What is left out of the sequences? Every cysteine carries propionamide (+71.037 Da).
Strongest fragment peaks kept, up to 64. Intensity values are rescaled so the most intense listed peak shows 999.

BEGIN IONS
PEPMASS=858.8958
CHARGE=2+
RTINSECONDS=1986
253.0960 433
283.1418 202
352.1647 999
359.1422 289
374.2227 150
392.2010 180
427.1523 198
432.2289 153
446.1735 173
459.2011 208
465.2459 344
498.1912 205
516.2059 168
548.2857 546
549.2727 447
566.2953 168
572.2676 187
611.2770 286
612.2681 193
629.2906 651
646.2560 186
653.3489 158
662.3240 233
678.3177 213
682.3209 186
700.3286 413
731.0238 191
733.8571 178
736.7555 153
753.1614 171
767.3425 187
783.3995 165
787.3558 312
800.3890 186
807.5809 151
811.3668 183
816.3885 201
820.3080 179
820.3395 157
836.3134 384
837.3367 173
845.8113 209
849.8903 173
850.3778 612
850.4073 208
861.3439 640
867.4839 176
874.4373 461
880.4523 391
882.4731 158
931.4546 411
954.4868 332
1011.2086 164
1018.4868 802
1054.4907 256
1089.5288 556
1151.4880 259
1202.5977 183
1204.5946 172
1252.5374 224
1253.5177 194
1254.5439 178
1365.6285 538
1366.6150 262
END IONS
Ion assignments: {"y5": 678.3177, "y9": 1151.4880, "y10": 1252.5374, "y11": 1365.6285, "b2": 253.0960, "b3": 352.1647, "b4": 465.2459, "b5": 566.2953, "b7": 811.3668, "b5-H2O": 548.2857, "b6-H2O": 662.3240, "p-H2O²⁺": 849.8903, "p-NH3²⁺": 850.3778}
Peptide: DHVITNMNNNYEPR
Estimated confidence: fairly high, 85%
Other possibilities: none in contention
Calculated monoisotopic mass: 1715.7686 Da; Share of listed intensity explained: 27%; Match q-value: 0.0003; Species: Homo sapiens; Measured neutral mass: 1715.777 Da; Peptide ends: one end was not made by the enzyme; Order taken from the database: D1-H2, N6-M7, N10-R14

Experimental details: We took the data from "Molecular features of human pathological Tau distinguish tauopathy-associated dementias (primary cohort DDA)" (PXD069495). Source species: Homo sapiens. Sample details: material: cerebral cortex; clinical group: Alzheimer disease; extract: sarkosyl-insoluble fraction. The digest was prepared with trypsin. Measurements were performed with timsTOF Pro as the instrument.